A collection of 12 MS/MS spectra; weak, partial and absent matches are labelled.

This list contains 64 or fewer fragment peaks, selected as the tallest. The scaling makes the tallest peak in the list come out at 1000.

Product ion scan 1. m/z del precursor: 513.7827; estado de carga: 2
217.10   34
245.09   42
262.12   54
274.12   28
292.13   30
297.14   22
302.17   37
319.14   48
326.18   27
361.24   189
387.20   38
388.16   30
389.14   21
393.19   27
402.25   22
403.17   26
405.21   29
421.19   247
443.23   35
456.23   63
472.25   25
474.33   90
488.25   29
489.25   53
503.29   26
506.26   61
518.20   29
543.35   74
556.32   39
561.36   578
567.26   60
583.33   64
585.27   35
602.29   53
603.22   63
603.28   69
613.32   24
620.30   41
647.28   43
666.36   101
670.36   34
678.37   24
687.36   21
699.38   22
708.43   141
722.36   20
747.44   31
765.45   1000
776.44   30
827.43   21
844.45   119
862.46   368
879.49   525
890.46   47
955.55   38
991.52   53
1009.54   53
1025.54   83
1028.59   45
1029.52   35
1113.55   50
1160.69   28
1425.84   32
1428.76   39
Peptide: FNGFSITLK
How sure: secure
Fragment matches: 245.09 -> b2-NH3, 262.12 -> b2, 274.12 -> internal GFS-H2O, 292.13 -> internal GFS, 302.17 -> internal SIT, 319.14 -> b3, 361.24 -> y3, 405.21 -> internal GFSI, 474.33 -> y4, 543.35 -> y5-H2O, 561.36 -> y5, 708.43 -> y6, 747.44 -> y7-H2O, 765.45 -> y7, 862.46 -> y8-NH3, 879.49 -> y8

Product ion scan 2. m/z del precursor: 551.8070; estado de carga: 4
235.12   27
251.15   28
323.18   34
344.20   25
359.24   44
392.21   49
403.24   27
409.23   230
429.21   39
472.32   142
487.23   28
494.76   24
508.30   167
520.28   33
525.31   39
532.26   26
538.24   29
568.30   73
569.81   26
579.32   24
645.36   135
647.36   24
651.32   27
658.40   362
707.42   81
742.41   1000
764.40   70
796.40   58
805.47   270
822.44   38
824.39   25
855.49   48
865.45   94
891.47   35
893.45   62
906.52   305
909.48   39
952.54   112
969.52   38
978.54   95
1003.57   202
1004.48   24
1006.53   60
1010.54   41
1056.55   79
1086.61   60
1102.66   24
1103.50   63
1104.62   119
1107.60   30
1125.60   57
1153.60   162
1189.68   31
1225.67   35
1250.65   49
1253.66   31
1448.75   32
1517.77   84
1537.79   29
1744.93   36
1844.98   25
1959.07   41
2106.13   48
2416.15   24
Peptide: VFLTLLHFDS(-18.01)PPIPHVPHR
How sure: favoured
Other contenders: VFLTLLHFD(-18.01)SPPIPHVPHR - outside chance; VFLT(-18.01)LLHFDSPPIPHVPHR - outside chance
Fragment matches for the first candidate: 323.18 -> y5²⁺, 409.23 -> y3, 508.30 -> y4, 568.30 -> internal PHVPH, 645.36 -> y5, 742.41 -> y6, 855.49 -> y7, 952.54 -> y8, 1517.77 -> y13, 1844.98 -> y16

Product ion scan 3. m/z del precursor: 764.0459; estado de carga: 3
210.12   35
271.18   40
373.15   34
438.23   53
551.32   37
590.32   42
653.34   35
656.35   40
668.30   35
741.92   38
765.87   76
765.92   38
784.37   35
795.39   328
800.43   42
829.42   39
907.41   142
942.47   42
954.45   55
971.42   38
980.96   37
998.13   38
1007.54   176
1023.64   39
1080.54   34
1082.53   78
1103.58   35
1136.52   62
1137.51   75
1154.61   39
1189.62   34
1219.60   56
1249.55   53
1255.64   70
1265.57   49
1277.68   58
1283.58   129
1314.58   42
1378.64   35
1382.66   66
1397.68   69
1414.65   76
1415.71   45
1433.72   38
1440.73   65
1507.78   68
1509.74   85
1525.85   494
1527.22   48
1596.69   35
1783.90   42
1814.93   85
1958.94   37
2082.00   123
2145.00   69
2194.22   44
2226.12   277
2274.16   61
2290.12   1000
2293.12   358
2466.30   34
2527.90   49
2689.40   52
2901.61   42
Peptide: QVLDLED(-18.01)LVFTQGSHFM(+15.99)ANK
How sure: outside chance
Other contenders: QVLDLE(-18.01)DLVFTQGSHFM(+15.99)ANK - outside chance; QVLD(-18.01)LEDLVFTQGSHFM(+15.99)ANK - outside chance
Fragment matches for the first candidate: 210.12 -> b2-H2O, 438.23 -> b4-H2O, 551.32 -> b5-H2O, 795.39 -> b7, 907.41 -> y8, 1007.54 -> b9, 1136.52 -> y10, 1137.51 -> y10+i, 1154.61 -> b10, 1255.64 -> b11, 1265.57 -> y11-H2O, 1283.58 -> y11, 1382.66 -> y12, 1440.73 -> b13, 1509.74 -> b14-H2O, 1958.94 -> b17, 2290.12 -> precursor

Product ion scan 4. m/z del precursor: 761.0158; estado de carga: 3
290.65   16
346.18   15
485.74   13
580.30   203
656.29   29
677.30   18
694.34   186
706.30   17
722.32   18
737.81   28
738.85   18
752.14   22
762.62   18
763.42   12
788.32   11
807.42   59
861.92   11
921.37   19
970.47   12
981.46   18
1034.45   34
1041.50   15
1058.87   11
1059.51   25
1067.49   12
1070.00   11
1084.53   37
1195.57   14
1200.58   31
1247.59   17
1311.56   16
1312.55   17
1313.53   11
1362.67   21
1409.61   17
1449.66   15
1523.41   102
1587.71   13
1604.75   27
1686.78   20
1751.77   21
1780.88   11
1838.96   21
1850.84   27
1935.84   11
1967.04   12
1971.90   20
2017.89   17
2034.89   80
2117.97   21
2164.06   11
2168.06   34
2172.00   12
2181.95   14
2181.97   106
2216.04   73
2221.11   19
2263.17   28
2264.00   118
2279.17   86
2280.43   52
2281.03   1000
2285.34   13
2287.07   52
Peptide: VFS(-18.01)DVM(+15.99)EDLYNYINPHNGR
How sure: uncertain
Other contenders: VFSD(-18.01)VM(+15.99)EDLYNYINPHNGR - outside chance
Fragment matches for the first candidate: 290.65 -> y5²⁺, 346.18 -> y3, 485.74 -> y8²⁺, 580.30 -> y5, 677.30 -> b6, 694.34 -> y6, 788.32 -> b7-H2O, 807.42 -> y7, 921.37 -> b8, 970.47 -> y8, 1034.45 -> b9, 1067.49 -> y9-NH3, 1084.53 -> y9, 1247.59 -> y10, 1311.56 -> b11, 1312.55 -> b11+i, 1587.71 -> b13, 1604.75 -> y13, 1751.77 -> y14, 1850.84 -> y15, 1935.84 -> b16, 2017.89 -> y17-NH3, 2034.89 -> y17, 2117.97 -> y18-CH4SO, 2181.97 -> y18, 2281.03 -> precursor

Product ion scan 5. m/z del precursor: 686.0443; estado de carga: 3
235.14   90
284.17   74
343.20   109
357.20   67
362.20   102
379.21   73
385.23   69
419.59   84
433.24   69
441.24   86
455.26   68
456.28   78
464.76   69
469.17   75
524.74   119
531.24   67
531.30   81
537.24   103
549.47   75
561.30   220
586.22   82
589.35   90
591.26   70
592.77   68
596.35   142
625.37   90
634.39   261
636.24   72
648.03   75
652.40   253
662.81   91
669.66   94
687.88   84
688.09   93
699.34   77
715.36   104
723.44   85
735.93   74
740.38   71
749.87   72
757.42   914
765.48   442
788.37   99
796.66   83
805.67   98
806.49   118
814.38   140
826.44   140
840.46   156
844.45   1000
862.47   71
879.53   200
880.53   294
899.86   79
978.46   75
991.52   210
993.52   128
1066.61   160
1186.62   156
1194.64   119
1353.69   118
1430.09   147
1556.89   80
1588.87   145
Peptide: IPVVGSVLNWFSPVQASQK
How sure: secure
Fragment matches: 343.20 -> internal VVGS, 362.20 -> y3, 379.21 -> y7²⁺, 433.24 -> y4, 561.30 -> y5, 634.39 -> b7-H2O, 652.40 -> b7, 757.42 -> y7, 765.48 -> b8, 826.44 -> y8-H2O, 844.45 -> y8, 879.53 -> b9, 991.52 -> y9

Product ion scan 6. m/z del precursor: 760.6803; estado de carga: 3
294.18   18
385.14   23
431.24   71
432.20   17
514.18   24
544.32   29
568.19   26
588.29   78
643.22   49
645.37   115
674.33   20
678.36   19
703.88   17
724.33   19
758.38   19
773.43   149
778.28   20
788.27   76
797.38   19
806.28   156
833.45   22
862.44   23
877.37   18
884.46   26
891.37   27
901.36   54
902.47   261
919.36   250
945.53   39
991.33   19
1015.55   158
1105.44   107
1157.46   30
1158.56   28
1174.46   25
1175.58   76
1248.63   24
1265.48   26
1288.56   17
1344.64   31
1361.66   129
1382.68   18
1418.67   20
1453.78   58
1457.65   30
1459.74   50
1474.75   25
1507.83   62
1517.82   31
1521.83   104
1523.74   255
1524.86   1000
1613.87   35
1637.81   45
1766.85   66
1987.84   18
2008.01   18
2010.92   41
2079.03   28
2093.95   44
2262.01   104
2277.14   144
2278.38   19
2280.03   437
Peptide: GET(-18.01)DEEYLWC(+57.02)IEQTLHFK
How sure: uncertain
Other contenders: GE(-18.01)TDEEYLWC(+57.02)IEQTLHFK - outside chance; GETD(-18.01)EEYLWC(+57.02)IEQTLHFK - outside chance; GETDE(-18.01)EYLWC(+57.02)IEQTLHFK - outside chance
Fragment matches for the first candidate: 294.18 -> y2, 385.14 -> b4, 431.24 -> y3, 514.18 -> b5, 544.32 -> y4, 588.29 -> y9²⁺, 643.22 -> b6, 645.37 -> y5, 773.43 -> y6, 778.28 -> a7, 788.27 -> b7-H2O, 806.28 -> b7, 884.46 -> y7-H2O, 891.37 -> a8, 901.36 -> b8-H2O, 902.47 -> y7, 919.36 -> b8, 1015.55 -> y8, 1105.44 -> b9, 1158.56 -> y9-NH3, 1175.58 -> y9, 1265.48 -> b10, 1344.64 -> y10-NH3, 1361.66 -> y10, 1474.75 -> y11, 1637.81 -> y12, 1766.85 -> y13, 2010.92 -> y15, 2093.95 -> y16, 2280.03 -> precursor

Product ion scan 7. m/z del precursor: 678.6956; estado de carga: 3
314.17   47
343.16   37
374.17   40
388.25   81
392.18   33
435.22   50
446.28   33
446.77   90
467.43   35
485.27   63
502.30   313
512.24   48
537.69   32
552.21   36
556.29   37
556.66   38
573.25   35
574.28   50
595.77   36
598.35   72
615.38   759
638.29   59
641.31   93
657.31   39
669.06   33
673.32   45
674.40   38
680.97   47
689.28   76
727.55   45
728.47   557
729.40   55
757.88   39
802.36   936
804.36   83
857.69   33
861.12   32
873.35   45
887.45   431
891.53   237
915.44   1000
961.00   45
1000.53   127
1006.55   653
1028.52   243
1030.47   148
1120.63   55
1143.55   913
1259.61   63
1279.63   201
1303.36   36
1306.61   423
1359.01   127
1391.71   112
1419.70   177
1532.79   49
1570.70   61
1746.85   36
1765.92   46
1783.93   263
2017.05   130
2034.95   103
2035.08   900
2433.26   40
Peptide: IHANHGGDIIDYLLNQLK
How sure: secure
Fragment matches: 343.16 -> internal GGDI, 388.25 -> y3, 392.18 -> internal IDY, 485.27 -> y4-NH3, 502.30 -> y4, 598.35 -> y5-NH3, 615.38 -> y5, 728.47 -> y6, 802.36 -> b8, 887.45 -> a9, 891.53 -> y7, 915.44 -> b9, 961.00 -> y17²⁺, 1000.53 -> a10, 1006.55 -> y8, 1028.52 -> b10, 1143.55 -> b11, 1306.61 -> b12, 1391.71 -> a13, 1419.70 -> b13, 1532.79 -> b14, 1765.92 -> y16-H2O, 1783.93 -> y16

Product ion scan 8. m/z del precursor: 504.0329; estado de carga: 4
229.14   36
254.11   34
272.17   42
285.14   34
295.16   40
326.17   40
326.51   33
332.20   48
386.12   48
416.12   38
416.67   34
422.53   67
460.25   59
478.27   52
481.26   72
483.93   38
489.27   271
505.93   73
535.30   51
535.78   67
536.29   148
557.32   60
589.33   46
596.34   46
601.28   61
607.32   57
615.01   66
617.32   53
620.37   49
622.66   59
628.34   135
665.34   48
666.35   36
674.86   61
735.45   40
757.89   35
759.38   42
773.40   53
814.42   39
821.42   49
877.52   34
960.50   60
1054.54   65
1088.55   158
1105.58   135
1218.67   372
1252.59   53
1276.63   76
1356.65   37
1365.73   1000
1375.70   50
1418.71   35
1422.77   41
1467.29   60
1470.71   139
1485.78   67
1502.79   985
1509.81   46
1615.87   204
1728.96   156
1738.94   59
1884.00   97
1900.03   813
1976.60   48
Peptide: LGNLLHFLQPSHVERPR
How sure: secure
Fragment matches: 272.17 -> y2, 326.51 -> y8³⁺, 478.27 -> internal NLLH, 489.27 -> y8²⁺, 557.32 -> y4, 615.01 -> y15³⁺, 674.86 -> y11-NH3²⁺, 960.50 -> y8-NH3, 1088.55 -> y9-NH3, 1105.58 -> y9, 1218.67 -> y10, 1365.73 -> y11, 1485.78 -> y12-NH3, 1502.79 -> y12, 1615.87 -> y13, 1728.96 -> y14, 1900.03 -> y16

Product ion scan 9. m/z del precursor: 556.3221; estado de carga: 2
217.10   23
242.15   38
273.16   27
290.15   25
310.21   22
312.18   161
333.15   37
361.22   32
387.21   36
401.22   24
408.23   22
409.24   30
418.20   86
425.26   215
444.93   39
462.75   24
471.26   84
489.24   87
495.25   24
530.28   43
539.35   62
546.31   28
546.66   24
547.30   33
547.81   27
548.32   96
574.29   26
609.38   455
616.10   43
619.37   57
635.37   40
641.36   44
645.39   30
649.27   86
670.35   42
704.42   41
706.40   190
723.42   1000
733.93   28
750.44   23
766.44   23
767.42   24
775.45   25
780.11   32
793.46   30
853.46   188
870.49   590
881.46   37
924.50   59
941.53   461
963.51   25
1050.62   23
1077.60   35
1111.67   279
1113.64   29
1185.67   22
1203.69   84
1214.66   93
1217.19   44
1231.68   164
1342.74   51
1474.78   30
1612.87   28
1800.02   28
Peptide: GLAFNALIHR
How sure: secure
Fragment matches: 242.15 -> b3, 312.18 -> y2, 333.15 -> internal AFN, 408.23 -> y3-NH3, 425.26 -> y3, 462.75 -> y8-NH3²⁺, 471.26 -> y8²⁺, 547.81 -> precursor-NH3²⁺, 574.29 -> b6, 609.38 -> y5, 670.35 -> b7-NH3, 706.40 -> y6-NH3, 723.42 -> y6, 853.46 -> y7-NH3, 870.49 -> y7, 924.50 -> y8-NH3, 941.53 -> y8

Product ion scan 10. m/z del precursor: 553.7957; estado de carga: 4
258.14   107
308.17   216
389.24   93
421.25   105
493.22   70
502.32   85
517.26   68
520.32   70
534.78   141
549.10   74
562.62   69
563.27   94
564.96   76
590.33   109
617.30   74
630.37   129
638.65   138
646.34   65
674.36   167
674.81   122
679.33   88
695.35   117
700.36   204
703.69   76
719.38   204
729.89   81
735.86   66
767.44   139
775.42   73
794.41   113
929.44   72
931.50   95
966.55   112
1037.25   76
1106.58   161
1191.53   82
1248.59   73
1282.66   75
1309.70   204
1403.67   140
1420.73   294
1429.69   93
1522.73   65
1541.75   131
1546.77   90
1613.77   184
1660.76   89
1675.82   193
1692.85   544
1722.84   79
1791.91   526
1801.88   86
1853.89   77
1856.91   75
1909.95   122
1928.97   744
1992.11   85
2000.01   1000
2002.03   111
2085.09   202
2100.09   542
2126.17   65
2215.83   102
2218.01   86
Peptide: LVAHVS(-18.01)WELQHYHQLLEK
How sure: favoured
Other contenders: LVAHVSWE(-18.01)LQHYHQLLEK - outside chance
Fragment matches for the first candidate: 258.14 -> y2-H2O, 308.17 -> internal VAH, 389.24 -> y3, 421.25 -> b4, 502.32 -> y4, 520.32 -> b5, 564.96 -> y13³⁺, 630.37 -> y5, 646.34 -> b16³⁺, 700.36 -> y17³⁺, 719.38 -> y11²⁺, 767.44 -> y6, 775.42 -> b7, 1106.58 -> precursor²⁺, 1282.66 -> b11, 1420.73 -> y11-NH3, 1675.82 -> y13-NH3, 1692.85 -> y13, 1791.91 -> y14, 1928.97 -> y15, 2000.01 -> y16

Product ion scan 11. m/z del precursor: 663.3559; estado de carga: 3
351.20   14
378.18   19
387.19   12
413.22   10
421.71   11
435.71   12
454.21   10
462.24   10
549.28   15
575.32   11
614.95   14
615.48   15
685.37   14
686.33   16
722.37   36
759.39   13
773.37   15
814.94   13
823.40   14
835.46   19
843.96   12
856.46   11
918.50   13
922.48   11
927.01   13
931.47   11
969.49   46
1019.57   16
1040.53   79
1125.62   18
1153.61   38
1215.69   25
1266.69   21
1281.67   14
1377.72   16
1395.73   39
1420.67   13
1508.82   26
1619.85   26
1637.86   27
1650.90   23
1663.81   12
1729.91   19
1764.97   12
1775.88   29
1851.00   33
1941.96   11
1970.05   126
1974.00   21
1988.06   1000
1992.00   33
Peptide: HST(-18.01)QIHSPVAIIELEFGK
How sure: uncertain
Other contenders: HS(-18.01)TQIHSPVAIIELEFGK - outside chance; HSTQIHS(-18.01)PVAIIELEFGK - outside chance
Fragment matches for the first candidate: 351.20 -> y3, 378.18 -> b7-H2O²⁺, 387.19 -> b7²⁺, 435.71 -> b8²⁺, 462.24 -> y4-H2O, 549.28 -> b5, 575.32 -> y5-H2O, 686.33 -> b6, 722.37 -> y6, 773.37 -> b7, 835.46 -> y7, 969.49 -> b9, 1019.57 -> y9, 1040.53 -> b10, 1125.62 -> a11, 1153.61 -> b11, 1215.69 -> y11, 1266.69 -> b12, 1377.72 -> b13-H2O, 1395.73 -> b13, 1508.82 -> b14, 1619.85 -> b15-H2O, 1637.86 -> b15, 1851.00 -> y17, 1988.06 -> precursor

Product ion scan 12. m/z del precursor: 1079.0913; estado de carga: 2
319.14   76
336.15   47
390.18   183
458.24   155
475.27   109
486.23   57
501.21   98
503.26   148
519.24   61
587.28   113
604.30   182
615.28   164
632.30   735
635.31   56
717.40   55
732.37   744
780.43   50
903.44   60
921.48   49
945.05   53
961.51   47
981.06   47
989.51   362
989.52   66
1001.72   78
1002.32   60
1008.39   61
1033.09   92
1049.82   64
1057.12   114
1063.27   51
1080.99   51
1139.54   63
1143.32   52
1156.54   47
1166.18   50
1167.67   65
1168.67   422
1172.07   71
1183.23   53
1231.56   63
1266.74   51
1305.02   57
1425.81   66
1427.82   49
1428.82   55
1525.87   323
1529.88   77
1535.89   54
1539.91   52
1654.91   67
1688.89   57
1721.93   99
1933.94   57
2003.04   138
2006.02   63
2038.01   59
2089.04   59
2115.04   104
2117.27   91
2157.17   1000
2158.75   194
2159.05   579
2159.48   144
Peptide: GFNALEPFLPILIPNYNPK
How sure: probable
Fragment matches: 319.14 -> b3, 390.18 -> b4, 475.27 -> a5, 486.23 -> b5-NH3, 503.26 -> b5, 604.30 -> a6, 615.28 -> b6-NH3, 632.30 -> b6, 635.31 -> y5, 732.37 -> y6, 961.51 -> a9, 989.51 -> b9, 1168.67 -> y10, 1425.81 -> b13, 1428.82 -> y12, 1525.87 -> y13, 1654.91 -> y14, 2157.17 -> precursor

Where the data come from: The origin of the sample is Mus musculus. The study examines the role of Lima1 in mouse embryos and pluripotent stem cells, including its control by the naive pluripotency circuit and its function in membrane blebbing and mitochondrial energetics. This proteomics dataset identifies potential Lima1 interactors by proximity-dependent biotinylation followed by enrichment of biotinylated peptides. Enzyme: trypsin. Measurements were performed with timsTOF Pro as the instrument. Fragment peaks have been charge-reduced to 1+ wherever their charge could be determined.